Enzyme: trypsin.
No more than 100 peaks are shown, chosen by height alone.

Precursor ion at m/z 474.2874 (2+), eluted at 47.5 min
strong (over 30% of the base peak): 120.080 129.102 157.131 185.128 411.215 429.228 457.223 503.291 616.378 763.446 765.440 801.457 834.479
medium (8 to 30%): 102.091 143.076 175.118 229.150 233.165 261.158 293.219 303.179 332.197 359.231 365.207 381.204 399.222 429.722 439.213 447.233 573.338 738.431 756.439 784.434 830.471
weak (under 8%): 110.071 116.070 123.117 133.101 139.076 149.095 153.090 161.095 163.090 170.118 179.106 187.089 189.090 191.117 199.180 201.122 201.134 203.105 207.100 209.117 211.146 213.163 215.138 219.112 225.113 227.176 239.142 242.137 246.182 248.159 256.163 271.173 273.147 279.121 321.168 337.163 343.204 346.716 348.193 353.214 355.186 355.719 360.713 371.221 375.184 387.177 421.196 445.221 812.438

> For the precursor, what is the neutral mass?
946.560 Da, which is the difference m/z − 1.00728 multiplied by 2.

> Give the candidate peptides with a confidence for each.
LAFLSLGAR
ID confidence: high

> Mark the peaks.
175.118 = y1 +R, 303.179 = y3 +GA, 503.291 = y5 +SL, 616.378 = y6 +L, 763.446 = y7 +F, 834.479 = y8 +A, 185.128 = b2 +LA, 332.197 = b3 +F, 157.131 = a2, 348.193 = int(FLS), 120.080 = immonium F

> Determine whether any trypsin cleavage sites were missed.
None present.

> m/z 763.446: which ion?
m/z 763.446 is assigned as y7, that is, the last 7 residues (FLSLGAR), charge 1+.

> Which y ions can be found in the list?
y1, y3, y5, y6, y7 and y8.